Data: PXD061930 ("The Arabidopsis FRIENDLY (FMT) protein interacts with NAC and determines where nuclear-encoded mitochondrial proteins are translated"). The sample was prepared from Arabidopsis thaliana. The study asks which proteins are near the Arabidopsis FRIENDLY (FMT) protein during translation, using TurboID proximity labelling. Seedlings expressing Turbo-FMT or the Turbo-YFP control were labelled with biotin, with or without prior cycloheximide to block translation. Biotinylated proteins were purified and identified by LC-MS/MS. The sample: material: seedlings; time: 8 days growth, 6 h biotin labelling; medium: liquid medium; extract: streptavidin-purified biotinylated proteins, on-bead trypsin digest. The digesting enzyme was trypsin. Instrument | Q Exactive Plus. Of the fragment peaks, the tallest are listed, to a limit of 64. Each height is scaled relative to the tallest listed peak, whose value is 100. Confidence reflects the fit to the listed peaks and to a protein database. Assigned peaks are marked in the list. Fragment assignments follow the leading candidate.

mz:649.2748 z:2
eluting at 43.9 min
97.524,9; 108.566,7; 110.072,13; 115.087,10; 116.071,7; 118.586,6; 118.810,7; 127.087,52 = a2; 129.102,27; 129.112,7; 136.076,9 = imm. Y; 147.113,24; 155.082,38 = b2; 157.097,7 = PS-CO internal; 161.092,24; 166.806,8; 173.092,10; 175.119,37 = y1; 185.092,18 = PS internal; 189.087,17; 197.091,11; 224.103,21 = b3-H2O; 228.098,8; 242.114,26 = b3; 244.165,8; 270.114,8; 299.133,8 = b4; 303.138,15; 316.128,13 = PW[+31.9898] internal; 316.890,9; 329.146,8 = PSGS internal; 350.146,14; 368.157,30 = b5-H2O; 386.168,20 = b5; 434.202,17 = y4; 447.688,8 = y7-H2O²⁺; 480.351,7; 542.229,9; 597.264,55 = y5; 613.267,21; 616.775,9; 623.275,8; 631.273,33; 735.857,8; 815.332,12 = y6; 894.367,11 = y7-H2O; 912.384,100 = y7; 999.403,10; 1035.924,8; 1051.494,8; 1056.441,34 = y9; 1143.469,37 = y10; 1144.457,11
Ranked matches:
1) GPSGSPW[+31.9898]YGSDR	fairly high
Mods: dioxidation on W7 | Chemical formula: C55H76N16O21 | Calculated monoisotopic mass: 1296.5371 Da | Cleavages seen: 8 of 11 | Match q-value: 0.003 | Neutral mass: 1296.535 Da | Order taken from the database: G1-P2, G9-D11